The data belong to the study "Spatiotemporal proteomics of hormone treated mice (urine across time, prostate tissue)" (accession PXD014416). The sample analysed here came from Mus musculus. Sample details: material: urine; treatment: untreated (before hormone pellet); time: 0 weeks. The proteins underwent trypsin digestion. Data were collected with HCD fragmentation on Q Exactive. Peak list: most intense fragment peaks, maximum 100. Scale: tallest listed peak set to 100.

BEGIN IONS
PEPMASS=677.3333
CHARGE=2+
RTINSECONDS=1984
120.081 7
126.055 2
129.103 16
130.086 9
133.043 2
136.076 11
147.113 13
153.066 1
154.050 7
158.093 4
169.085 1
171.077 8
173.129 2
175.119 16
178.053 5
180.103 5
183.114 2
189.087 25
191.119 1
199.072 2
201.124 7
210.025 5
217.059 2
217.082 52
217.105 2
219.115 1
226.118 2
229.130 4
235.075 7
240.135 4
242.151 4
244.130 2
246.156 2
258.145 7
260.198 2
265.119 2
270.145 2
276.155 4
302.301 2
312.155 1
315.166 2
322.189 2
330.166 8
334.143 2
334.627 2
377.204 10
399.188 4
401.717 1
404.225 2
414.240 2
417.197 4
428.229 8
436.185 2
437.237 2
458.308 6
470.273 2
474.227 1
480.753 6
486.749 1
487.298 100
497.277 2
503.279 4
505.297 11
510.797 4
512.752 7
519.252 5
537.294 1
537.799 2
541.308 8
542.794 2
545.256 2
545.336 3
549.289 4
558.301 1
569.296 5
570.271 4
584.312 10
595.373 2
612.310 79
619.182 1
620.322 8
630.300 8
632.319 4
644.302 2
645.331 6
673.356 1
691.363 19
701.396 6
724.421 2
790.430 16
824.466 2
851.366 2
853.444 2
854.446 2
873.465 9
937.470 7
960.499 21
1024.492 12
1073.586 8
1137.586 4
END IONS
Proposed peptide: SELSM(+15.99)VADKTEK
Confidence: confident
Modifications: oxidation on M5
Elemental formula: C55H96N14O23S
Precursor mass error: +2.0 ppm
Observed mass: 1352.652 Da
Termini: one end was not made by the enzyme
Order not fixed by the main ion series: S1-E2
Fragment matches:
m/z 147.113: y(1)+
m/z 276.155: y(2)+
m/z 377.204: y(3)+
m/z 505.297: y(4)+
m/z 620.322: y(5)+
m/z 691.363: y(6)+
m/z 790.430: y(7)+
m/z 937.470: y(8)+
m/z 1024.492: y(9)+
m/z 512.752: y(9)++
m/z 1137.586: y(10)+
m/z 569.296: y(10)++
m/z 217.082: b(2)+
m/z 330.166: b(3)+
m/z 417.197: b(4)+
m/z 129.103: y(1)-H2O+
m/z 130.086: y(1)-NH3+
m/z 258.145: y(2)-H2O+
m/z 673.356: y(6)-H2O+
m/z 873.465: y(8)-CH4SO+
m/z 960.499: y(9)-CH4SO+
m/z 480.753: y(9)-CH4SO++
m/z 1073.586: y(10)-CH4SO+
m/z 537.294: y(10)-CH4SO++
m/z 199.072: b(2)-H2O+
m/z 312.155: b(3)-H2O+
m/z 399.188: b(4)-H2O+
m/z 189.087: a(2)+
m/z 645.331: prec-CH4SO++
m/z 315.166: int(ADK)
m/z 334.143: int(SM(+15.99)V)
m/z 537.799: y(10)-CH4SO++ iso1